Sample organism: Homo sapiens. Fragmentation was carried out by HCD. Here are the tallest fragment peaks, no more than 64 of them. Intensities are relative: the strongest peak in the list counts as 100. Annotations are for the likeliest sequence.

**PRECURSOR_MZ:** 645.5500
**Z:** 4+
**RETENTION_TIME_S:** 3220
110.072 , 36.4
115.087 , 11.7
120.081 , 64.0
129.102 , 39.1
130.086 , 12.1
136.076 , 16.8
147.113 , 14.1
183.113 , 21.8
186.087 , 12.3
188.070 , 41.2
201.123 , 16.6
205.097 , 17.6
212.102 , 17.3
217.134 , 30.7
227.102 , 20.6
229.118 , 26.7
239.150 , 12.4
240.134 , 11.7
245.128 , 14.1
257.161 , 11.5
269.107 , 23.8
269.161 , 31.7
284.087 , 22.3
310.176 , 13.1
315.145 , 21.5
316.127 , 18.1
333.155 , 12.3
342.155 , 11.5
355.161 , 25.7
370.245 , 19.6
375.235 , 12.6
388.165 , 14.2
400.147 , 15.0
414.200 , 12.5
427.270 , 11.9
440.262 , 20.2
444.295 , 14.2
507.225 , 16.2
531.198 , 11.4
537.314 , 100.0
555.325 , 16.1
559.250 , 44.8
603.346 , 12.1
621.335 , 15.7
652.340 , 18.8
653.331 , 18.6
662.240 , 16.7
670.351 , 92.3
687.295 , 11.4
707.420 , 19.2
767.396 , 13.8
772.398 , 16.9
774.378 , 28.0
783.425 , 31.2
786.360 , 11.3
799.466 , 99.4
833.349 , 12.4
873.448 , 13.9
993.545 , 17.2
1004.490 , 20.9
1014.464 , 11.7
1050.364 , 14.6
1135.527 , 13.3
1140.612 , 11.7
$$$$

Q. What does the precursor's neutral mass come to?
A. Subtract 1.00728 from the m/z and multiply the result by 4: 2578.171 Da.

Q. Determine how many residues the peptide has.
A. Residue count: 21.

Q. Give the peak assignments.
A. 205.097 (y1 +W), 333.155 (y2 +Q), 559.250 (y4 +PE), 774.378 (y6 +SK), 873.448 (y7 +V), 1004.490 (y8 +M), 1135.527 (y9 +M), 257.161 (b2 +KQ), 370.245 (b3 +L), 427.270 (b4 +G), 555.325 (b5 +Q), 670.351 (b6 +D), 315.145 (y2-H2O), 316.127 (y2-NH3), 239.150 (b2-H2O), 240.134 (b2-NH3), 120.081 (b2-H2O++), 537.314 (b5-H2O), 269.161 (b5-H2O++), 652.340 (b6-H2O), 653.331 (b6-NH3), 186.087 (int GQ), 217.134 (int PF-CO), 227.102 (int PE), 245.128 (int PF), 269.107 (int MH), 355.161 (int PEQ), 400.147 (int MHM), 414.200 (int LGQD), 507.225 (int DPFF), 531.198 (int FDMH), 110.072 (Imm-H)

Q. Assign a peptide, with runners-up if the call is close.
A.
#1 KQLGQDPFFDMHMMVSKPEQW (0.99)
Probable second peptide in the scan: LDVMDGHFVPNITFGHPVVESLR, charge 4, m/z 645.58; its peaks: 229.118 (b2), 375.235 (y3), 603.346 (y5), 799.466 (y7), 993.545 (y9), 1014.464 (b9), 1140.612 (y10)